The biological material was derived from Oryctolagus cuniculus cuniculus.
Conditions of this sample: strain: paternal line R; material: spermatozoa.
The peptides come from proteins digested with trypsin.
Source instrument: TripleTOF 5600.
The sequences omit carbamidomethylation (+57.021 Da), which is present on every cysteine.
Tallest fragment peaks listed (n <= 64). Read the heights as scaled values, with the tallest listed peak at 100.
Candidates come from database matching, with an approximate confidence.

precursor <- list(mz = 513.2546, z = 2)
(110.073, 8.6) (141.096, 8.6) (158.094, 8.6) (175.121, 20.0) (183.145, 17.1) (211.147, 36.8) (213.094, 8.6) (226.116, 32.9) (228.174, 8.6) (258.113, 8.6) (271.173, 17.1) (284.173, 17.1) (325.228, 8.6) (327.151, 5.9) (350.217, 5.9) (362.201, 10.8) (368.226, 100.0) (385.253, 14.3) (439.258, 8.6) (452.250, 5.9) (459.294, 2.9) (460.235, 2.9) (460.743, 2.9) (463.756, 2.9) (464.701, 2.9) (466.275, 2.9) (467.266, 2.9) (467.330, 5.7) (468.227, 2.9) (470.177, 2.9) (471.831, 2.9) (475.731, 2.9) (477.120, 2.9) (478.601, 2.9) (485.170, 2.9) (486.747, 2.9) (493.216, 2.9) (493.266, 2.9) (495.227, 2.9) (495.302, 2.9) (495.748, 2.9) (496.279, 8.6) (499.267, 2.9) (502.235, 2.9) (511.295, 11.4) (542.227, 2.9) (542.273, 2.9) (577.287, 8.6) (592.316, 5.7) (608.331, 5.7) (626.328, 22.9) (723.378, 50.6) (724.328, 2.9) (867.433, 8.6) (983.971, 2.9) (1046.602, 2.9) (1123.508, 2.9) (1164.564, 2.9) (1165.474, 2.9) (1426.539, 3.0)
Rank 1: GTGSPDGGIHK [secure]
Chemical formula: C42H68N14O16 | Calculated mass: 1024.4938 Da | Matched intensity: 22% | Species: Oryctolagus cuniculus
Fragment matches: y7+ = 723.378 | y6+ = 626.328 | y2+ = 284.173 | y5+ = 511.295 | imm(H) = 110.073 | y9+ = 867.433 | y10-H2O++ = 475.731 | b9-H2O+ = 724.328